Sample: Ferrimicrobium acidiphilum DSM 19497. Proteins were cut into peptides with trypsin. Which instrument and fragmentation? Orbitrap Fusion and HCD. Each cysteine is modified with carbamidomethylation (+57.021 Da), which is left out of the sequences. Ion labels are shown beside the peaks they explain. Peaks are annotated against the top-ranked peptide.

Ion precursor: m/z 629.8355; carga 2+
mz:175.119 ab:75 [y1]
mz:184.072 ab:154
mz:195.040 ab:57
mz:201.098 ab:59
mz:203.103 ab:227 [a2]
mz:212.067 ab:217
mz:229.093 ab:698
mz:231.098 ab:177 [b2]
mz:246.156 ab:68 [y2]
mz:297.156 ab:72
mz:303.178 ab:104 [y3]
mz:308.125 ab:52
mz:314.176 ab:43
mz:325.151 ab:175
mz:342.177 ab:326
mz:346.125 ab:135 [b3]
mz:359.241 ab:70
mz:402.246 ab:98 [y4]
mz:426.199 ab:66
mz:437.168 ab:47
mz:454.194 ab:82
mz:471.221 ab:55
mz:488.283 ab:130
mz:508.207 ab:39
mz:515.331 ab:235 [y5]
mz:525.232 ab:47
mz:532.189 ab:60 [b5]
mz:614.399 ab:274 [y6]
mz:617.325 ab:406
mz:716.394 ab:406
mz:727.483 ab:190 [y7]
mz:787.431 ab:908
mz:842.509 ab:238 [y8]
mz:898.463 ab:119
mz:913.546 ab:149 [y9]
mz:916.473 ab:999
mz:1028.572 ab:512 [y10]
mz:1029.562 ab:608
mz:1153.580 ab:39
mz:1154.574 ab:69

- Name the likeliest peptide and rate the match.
  * TEDADLVIVGAR | confident, 99%
Another precursor seems to contribute: NNLEAVEEIAR/2 at m/z 629.33, with b2 229.09, b3 342.18, y3 359.24, b4 471.22, y4 488.28, y5 617.33, y6 716.39, y7 787.43, y8 916.47, y9 1029.56